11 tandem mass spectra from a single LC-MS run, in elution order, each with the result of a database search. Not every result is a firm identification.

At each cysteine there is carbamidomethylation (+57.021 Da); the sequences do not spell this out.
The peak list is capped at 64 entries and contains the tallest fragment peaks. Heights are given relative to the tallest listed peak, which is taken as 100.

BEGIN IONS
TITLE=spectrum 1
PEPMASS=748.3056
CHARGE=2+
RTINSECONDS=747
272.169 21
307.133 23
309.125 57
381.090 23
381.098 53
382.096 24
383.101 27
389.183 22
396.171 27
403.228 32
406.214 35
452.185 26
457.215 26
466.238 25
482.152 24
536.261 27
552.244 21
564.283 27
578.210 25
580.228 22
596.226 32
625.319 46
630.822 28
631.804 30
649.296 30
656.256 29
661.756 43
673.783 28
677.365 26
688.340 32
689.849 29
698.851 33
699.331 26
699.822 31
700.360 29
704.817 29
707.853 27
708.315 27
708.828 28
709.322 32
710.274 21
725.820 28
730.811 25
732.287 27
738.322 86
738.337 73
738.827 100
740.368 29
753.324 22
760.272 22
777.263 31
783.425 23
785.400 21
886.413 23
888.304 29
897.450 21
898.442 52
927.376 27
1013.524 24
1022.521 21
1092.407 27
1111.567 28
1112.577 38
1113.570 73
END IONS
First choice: KYNPSEEEY[Phospho]EK - 55%; or KYNPS[Phospho]EEEYEK - 5%
The fragments leave the site open.
Fragment ions for the first candidate: 389.18 (b3-NH3), 406.21 (b3), 777.26 (y5), 888.30 (y6-H2O)

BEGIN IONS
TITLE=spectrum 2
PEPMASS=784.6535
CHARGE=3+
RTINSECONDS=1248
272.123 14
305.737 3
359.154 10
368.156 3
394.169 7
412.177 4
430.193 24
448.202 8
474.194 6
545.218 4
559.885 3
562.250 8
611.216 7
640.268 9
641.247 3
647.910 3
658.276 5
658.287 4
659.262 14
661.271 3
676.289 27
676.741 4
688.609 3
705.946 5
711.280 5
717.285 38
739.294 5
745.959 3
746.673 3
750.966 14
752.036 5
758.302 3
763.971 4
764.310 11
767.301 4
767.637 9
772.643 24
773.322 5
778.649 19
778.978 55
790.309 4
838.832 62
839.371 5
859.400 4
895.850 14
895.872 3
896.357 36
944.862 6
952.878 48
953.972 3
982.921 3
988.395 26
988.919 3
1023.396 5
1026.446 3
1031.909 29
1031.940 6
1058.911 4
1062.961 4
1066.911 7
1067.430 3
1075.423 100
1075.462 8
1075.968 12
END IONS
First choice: TTSSANNPNLMY[Phospho]QDECDRR - 99%
Fragment ions: 272.12 (b3-H2O), 359.15 (b4-H2O), 430.19 (b5-H2O), 448.20 (b5), 545.22 (b6-NH3), 562.25 (b6), 611.22 (y8++), 658.28 (b7-H2O), 659.26 (b7-NH3), 676.29 (b7), 676.74 (y9++), 717.29 (y17+++), 750.97 (y18+++), 778.65 (parent-H2O+++), 778.98 (parent-NH3+++), 790.31 (y11++), 838.83 (y12++), 895.85 (y13++), 952.88 (y14++), 988.40 (y15++), 1023.40 (y16-NH3++), 1031.91 (y16++), 1066.91 (y17-NH3++), 1075.42 (y17++)

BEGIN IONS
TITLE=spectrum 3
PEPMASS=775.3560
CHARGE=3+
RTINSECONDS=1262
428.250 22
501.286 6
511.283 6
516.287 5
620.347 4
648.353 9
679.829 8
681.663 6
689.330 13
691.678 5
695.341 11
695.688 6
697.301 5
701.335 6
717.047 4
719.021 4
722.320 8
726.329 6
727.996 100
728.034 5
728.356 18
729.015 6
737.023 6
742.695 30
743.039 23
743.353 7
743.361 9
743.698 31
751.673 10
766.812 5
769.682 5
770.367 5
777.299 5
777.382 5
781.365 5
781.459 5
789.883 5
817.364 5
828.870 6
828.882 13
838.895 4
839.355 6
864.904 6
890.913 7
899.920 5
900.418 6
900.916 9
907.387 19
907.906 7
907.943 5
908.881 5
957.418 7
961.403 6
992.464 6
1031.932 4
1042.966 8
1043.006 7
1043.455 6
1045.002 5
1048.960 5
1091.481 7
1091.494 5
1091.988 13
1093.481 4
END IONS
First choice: AAPTAVHPVRDY[Phospho]AAQTS[Phospho]PSPK - 75%; or AAPTAVHPVRDY[Phospho]AAQT[Phospho]SPSPK - 5%
The fragments leave the site open.
Fragment ions for the first candidate: 428.25 (y4), 511.28 (b6), 648.35 (b7), 679.83 (b12++), 728.00 (y19+++), 742.70 (parent-H3PO4+++), 751.67 (y20+++), 769.68 (parent-NH3+++), 789.88 (y14-H3PO4++), 899.92 (b17-H3PO4++), 900.42 (b17-H3PO4++ M+1), 900.92 (b17-H3PO4++ M+2), 907.39 (y15++), 907.94 (y16-H3PO4++), 1031.93 (b19-H2O++), 1042.97 (y18++), 1091.49 (y19++)

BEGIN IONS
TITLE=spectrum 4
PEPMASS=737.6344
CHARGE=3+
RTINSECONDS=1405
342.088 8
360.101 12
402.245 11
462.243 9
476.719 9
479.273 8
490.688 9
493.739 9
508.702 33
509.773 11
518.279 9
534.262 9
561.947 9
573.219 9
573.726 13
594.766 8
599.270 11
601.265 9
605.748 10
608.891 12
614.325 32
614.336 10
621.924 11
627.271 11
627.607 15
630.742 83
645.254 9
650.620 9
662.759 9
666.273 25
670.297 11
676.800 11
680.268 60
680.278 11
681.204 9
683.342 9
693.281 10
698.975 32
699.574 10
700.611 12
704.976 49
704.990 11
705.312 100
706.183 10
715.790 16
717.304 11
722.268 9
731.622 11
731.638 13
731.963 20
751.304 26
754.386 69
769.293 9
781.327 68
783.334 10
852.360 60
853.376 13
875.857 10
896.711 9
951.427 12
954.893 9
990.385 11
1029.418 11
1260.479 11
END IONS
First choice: HFKDEDEDEDVAS[Phospho]PDGLGR - 90%
Fragment ions: 360.10 (int DED), 402.25 (y4), 508.70 (b8++), 573.22 (b9++), 614.33 (y6), 630.74 (b10++), 680.27 (b11++), 683.34 (y7-H3PO4), 704.98 (parent-H3PO4+++), 705.31 (parent-H3PO4+++ M+1), 715.79 (b12++), 731.64 (parent-H2O+++), 731.96 (parent-NH3+++), 754.39 (y8-H3PO4), 769.29 (y14-NH3++), 781.33 (y7), 852.36 (y8), 951.43 (y9), 954.89 (y17-H2O++), 990.39 (b17++), 1260.48 (b10)

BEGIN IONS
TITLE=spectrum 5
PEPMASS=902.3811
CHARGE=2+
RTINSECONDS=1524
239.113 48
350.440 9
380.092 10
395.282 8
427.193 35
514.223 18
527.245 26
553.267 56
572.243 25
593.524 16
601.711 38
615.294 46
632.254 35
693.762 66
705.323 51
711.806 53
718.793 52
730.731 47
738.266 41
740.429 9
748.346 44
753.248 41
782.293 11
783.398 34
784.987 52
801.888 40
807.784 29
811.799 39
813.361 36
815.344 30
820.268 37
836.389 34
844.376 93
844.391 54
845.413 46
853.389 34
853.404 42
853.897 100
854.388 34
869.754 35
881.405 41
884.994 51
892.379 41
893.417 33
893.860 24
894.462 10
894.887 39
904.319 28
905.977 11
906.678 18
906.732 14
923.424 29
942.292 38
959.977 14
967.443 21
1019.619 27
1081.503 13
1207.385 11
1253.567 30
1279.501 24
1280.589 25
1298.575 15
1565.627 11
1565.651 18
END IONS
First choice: THSTSS[Phospho]SLGSGESPFSR - 45%; or THSTSSS[Phospho]LGSGESPFSR - 35%; or THSTS[Phospho]SSLGSGESPFSR - 5%
The fragments leave the site open.
Fragment ions for the first candidate: 239.11 (b2), 427.19 (b4), 514.22 (b5), 553.27 (y11-H2O++), 705.32 (y6-NH3), 853.39 (parent-H3PO4++), 893.86 (parent-NH3++), 923.42 (y9), 1565.65 (y15)

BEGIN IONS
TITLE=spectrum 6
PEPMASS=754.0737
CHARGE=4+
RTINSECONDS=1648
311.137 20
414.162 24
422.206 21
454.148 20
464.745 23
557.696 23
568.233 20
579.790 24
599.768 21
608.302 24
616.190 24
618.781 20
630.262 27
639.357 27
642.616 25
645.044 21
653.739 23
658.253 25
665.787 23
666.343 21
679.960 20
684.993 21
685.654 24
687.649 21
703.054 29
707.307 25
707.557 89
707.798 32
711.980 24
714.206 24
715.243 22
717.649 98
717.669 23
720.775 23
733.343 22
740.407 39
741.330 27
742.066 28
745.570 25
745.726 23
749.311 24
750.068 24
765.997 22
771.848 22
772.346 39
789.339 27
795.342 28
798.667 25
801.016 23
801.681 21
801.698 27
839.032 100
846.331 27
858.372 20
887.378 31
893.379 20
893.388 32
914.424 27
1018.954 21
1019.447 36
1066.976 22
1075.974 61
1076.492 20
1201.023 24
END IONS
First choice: GMFYNSYPQQDGKS[Phospho]DGTETSTNLHQK - 75%; or GMFYNSY[Phospho]PQQDGKSDGTETSTNLHQK - 5%
The fragments leave the site open.
Fragment ions for the first candidate: 464.75 (y8++), 579.79 (y10++), 608.30 (y11++), 639.36 (y5), 642.62 (y17+++), 717.65 (y19+++), 740.41 (y6), 749.31 (y13++), 801.02 (y21+++), 839.03 (y22+++), 893.39 (y23+++), 914.42 (y17-H3PO4++), 1066.98 (y19-H2O++), 1075.97 (y19++), 1201.02 (y21++)

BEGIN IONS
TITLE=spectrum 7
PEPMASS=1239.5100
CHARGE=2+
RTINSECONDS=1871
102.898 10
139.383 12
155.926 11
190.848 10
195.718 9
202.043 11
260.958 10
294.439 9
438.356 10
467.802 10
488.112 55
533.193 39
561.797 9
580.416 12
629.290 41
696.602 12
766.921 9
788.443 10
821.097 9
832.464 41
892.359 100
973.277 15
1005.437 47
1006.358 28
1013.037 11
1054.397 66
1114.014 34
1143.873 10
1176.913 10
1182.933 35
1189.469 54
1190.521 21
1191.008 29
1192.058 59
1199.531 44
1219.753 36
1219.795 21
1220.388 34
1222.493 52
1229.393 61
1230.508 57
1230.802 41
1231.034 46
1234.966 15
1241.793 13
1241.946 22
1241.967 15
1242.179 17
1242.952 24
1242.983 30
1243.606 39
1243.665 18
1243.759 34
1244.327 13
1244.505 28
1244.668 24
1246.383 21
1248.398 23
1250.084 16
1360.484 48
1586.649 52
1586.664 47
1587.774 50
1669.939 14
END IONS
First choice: DGVNKDY[Phospho]EETELISTTANY[Phospho]R - 60%
Fragment ions: 629.29 (b6), 892.36 (y7), 1005.44 (y8), 1190.52 (parent-H3PO4++), 1230.51 (parent-H2O++), 1360.48 (b11), 1586.66 (b13)

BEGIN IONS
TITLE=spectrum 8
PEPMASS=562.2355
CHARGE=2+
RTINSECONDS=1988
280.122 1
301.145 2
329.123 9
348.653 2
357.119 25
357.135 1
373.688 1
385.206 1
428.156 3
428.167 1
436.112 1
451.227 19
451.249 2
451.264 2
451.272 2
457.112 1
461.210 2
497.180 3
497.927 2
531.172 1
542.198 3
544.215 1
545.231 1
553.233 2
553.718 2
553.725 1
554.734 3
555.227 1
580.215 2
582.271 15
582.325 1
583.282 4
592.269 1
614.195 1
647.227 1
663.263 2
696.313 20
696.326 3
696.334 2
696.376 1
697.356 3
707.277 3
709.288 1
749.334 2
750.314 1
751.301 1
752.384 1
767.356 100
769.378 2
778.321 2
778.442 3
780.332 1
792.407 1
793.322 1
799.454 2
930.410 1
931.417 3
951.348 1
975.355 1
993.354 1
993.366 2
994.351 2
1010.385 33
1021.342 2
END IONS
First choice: LY[Phospho]ANMFER - 99%
Fragment ions: 329.12 (a2), 357.12 (b2), 428.16 (b3), 451.23 (y3), 497.18 (y7-NH3++), 542.20 (b4), 553.23 (parent-H2O++), 553.73 (parent-NH3++), 582.27 (y4), 696.31 (y5), 749.33 (y6-H2O), 750.31 (y6-NH3), 767.36 (y6), 993.35 (y7-NH3), 1010.39 (y7)

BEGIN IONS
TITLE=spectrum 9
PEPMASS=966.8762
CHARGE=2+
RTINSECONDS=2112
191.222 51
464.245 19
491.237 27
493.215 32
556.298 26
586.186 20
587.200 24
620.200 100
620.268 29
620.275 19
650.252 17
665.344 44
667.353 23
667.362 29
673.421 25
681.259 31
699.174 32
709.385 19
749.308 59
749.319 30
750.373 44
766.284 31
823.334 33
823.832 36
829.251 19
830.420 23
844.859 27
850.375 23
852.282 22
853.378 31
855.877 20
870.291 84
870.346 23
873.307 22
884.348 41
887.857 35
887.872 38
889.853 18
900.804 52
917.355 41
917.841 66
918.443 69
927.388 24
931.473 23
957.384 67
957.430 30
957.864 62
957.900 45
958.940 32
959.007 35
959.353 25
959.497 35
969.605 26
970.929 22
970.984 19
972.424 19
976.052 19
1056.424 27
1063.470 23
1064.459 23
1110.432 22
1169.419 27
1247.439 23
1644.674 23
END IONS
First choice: VPMYEEQWSYY[Phospho]DDK - 85%; or VPMYEEQWSY[Phospho]YDDK - 5%
The fragments leave the site open.
Fragment ions for the first candidate: 491.24 (b4), 620.20 (y4), 620.28 (b5), 749.32 (b6), 852.28 (y6-H2O), 870.29 (y6), 917.36 (y13++), 957.86 (parent-H2O++), 1063.47 (b8)

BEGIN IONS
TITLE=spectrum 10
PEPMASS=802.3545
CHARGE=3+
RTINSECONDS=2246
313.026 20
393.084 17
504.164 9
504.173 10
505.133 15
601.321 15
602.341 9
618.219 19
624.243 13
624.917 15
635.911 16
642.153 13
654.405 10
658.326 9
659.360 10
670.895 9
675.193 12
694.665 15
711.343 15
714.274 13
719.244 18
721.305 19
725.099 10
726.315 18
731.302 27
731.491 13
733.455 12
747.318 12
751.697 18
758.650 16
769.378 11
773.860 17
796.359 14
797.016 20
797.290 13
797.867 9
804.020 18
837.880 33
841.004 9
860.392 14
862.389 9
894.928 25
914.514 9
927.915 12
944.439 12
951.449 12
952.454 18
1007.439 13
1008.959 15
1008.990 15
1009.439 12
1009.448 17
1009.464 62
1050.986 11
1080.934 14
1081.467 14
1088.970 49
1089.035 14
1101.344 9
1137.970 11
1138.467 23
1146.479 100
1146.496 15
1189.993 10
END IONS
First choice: IDCDNLEQY[Phospho]FIQQGGGPDKK - 90%
Fragment ions: 504.17 (b4), 505.13 (int DCDN), 601.32 (y6), 618.22 (b5), 714.27 (b6-NH3), 726.32 (y18+++), 731.30 (b6), 769.38 (y8-NH3), 796.36 (parent-H2O+++), 837.88 (y14++), 951.45 (y16++), 1008.96 (y17++), 1088.97 (y18++), 1137.97 (y19-NH3++), 1138.47 (y19-NH3++ M+1), 1146.48 (y19++)

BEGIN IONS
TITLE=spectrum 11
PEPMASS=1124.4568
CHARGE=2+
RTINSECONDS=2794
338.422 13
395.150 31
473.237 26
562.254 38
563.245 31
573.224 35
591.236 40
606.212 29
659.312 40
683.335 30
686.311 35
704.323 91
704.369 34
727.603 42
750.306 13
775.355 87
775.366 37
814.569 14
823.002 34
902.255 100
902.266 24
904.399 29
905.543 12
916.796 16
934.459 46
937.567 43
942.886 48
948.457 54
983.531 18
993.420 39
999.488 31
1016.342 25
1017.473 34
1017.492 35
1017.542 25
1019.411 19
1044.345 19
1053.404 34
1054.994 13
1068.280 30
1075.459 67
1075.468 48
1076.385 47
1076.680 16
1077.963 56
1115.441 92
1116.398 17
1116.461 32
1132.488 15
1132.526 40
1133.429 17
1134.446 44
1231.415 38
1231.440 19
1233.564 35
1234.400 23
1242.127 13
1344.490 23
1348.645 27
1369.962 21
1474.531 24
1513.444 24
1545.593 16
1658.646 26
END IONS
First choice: AAFDDAIAELDTLS[Phospho]EESY[Phospho]K - 50%; or AAFDDAIAELDTLS[Phospho]EES[Phospho]YK - 35%; or AAFDDAIAELDTLSEES[Phospho]Y[Phospho]K - 15%
The fragments leave the site open.
Fragment ions for the first candidate: 563.25 (a6), 573.22 (b6-H2O), 591.24 (b6), 606.21 (y4), 686.31 (b7-H2O), 704.32 (b7), 775.37 (b8), 902.26 (y6), 904.40 (b9), 999.49 (b10-H2O), 1017.49 (b10), 1053.40 (y17++), 1075.47 (parent-H3PO4++), 1115.44 (parent-H2O++), 1116.40 (y8), 1132.53 (b11), 1133.43 (y9-H3PO4), 1231.42 (y9), 1233.56 (b12), 1344.49 (y10)

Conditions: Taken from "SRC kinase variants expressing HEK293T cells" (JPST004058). The sample was sourced from Homo sapiens. HEK293T cells expressing GFP-fused SRC kinase domain variants were compared with GFP-only control cells. Phosphopeptides were enriched and analysed by phosphoproteomics to study the effects of the variants. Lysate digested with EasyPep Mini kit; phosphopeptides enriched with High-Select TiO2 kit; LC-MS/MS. Digested with trypsin.